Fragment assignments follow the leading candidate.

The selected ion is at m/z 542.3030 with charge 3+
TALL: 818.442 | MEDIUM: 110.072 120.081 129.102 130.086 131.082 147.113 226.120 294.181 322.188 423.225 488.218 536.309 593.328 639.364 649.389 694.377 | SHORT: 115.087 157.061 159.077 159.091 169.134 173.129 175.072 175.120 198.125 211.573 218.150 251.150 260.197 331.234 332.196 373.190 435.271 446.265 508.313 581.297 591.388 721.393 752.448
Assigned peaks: [(120.08, "immonium F"), (129.10, "y1-18"), (130.09, "y1-17"), (131.08, "a2"), (147.11, "y1"), (159.08, "b2"), (198.13, "PQ-28 internal"), (218.15, "y2"), (226.12, "PQ internal"), (294.18, "PPV internal"), (331.23, "y3"), (373.19, "PQF internal"), (423.23, "PPVE internal"), (446.27, "y4"), (488.22, "PQFD internal"), (536.31, "PPVEL internal"), (581.30, "b6"), (593.33, "y5"), (649.39, "PPVELI internal"), (694.38, "b7"), (721.39, "y6"), (818.44, "y7")]
First choice: SAPPVELIPQFDLAK
Conf.: 0.99
Modified residues: none
Theoretical neutral mass: 1623.8872 Da
Cleavages seen: 10 of 14
Source protein: 5'-3' exonuclease (ypcP, P54161)
Position in protein: 83-97
Stretches of unproven order: S1-A2, P3-E6

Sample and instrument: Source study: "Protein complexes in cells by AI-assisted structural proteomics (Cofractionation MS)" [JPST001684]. The sample comes from Bacillus subtilis subsp. subtilis str. 168. The sample: strain: 168. Digestion protease: trypsin. Instrument for these spectra: Q Exactive.